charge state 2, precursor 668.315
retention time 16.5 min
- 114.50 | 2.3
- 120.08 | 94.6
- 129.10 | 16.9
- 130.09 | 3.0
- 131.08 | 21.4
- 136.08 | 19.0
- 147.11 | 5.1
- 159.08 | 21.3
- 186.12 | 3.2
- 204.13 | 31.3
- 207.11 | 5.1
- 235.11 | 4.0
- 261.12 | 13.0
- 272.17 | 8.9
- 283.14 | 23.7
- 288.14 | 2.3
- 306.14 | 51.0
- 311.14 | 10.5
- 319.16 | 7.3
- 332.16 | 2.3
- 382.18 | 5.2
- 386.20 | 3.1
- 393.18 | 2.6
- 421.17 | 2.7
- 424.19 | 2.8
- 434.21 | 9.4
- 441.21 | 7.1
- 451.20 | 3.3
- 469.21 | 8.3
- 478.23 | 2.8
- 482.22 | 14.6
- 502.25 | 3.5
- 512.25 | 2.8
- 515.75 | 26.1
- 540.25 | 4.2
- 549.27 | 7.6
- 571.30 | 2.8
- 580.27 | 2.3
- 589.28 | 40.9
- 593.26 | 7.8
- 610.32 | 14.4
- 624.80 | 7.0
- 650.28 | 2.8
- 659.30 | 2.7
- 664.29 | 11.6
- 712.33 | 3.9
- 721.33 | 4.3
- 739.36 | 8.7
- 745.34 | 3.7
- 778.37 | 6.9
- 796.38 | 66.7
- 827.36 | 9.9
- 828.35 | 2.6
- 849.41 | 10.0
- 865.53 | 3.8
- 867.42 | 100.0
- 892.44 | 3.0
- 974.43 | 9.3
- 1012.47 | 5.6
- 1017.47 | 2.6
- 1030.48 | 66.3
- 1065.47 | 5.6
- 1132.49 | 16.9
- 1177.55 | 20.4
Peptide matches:
* SAFYAGEKYDGK - 0.99
Modified residues: none
Elemental formula: C61H86N14O20
Monoisotopic mass: 1334.6143 Da
Intensity explained: 87%
Backbone bonds with an ion: 11 of 11
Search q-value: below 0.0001
Organism: Cellulophaga lytica
Order not fixed by the main ion series: none
Fragment annotation: imm. F 120.08, y1-H2O 129.10, y1-NH3 130.09, a2 131.08, imm. Y 136.08, y1 147.11, b2 159.08, y2-H2O 186.12, y2 204.13, internal YA-CO 207.11, internal YA 235.11, internal FY-CO 283.14, b3-H2O 288.14, b3 306.14, internal FY 311.14, y3 319.16, internal AFY 382.18, internal AGEK 386.20, internal YAGE 421.17, y8^2 434.21, a4 441.21, b4-H2O 451.20, b4 469.21, internal GEKY 478.23, y4 482.22, a5 512.25, y9^2 515.75, b5 540.25, y10-H2O^2 580.27, y10^2 589.28, y5 610.32, y11^2 624.80, y6 739.36, y7-H2O 778.37, y7 796.38, y8-H2O 849.41, y8 867.42, y9-H2O 1012.47, b9 1017.47, y9 1030.48, b10 1132.49, y10 1177.55

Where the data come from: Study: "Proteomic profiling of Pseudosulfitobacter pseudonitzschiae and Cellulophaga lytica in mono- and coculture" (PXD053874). The study's record names Cellulophaga lytica and Pseudosulfitobacter pseudonitzschiae. The protein sample was treated with trypsin for digestion. Data were collected with HCD fragmentation on Orbitrap Exploris 480.